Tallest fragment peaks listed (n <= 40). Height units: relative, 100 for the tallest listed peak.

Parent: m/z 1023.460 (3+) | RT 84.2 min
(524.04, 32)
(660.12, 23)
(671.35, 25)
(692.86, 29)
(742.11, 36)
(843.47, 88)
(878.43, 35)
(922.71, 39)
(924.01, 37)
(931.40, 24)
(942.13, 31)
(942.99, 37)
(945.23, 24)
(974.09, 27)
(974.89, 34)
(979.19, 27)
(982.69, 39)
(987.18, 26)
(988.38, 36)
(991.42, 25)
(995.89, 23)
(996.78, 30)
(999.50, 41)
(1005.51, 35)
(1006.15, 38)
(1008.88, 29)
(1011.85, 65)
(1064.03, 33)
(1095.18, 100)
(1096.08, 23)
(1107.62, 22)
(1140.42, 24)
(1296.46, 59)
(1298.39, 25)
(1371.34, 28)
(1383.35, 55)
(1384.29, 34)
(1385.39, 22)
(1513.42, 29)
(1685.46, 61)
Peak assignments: 524.04 (y4), 671.35 (y5), 742.11 (y6), 843.47 (b13++), 922.71 (y16++), 942.13 (y8), 987.18 (y17++), 991.42 (b16-NH3++ or b16-H2O++), 999.50 (b16++), 1064.03 (b17++), 1095.18 (b8), 1096.08 (b8 iso1), 1107.62 (b18++), 1296.46 (y11), 1371.34 (b10), 1383.35 (y12), 1384.29 (y12 iso1), 1685.46 (b13)
Sequences that fit:
1. [TMT6plex]-SEQSSM[Oxidation]SIEFGQESPEQSLAM[Oxidation]DFSR (prob. 0.90)
Mods: a TMT 6/10/11-plex tag on the N-terminus, oxidation on M6 and oxidation on M21; Theoretical neutral mass: 3067.3590 Da; Protein: Microtubule-associated protein 1B (MAP1B, P46821); Location: 1640-1664; Species: Homo sapiens; Neutral mass: 3067.358 Da; Stretches of unproven order: S1-I8, G11-E13, P15-E16, D22-R25

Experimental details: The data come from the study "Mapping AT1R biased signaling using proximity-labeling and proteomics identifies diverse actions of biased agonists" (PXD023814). The sample was obtained from Homo sapiens. Sample conditions: material: cells (streptavidin-enriched proximity-labeled proteins); genotype: doxycycline-inducible AT1R-APEX overexpression; extract: biotin-streptavidin enrichment; method: TMT multiplexed labeling, Orbitrap. The peptides result from digestion with trypsin. Fragment ions were generated by CID. Low-resolution MS/MS; allow 0.5 m/z on fragment masses.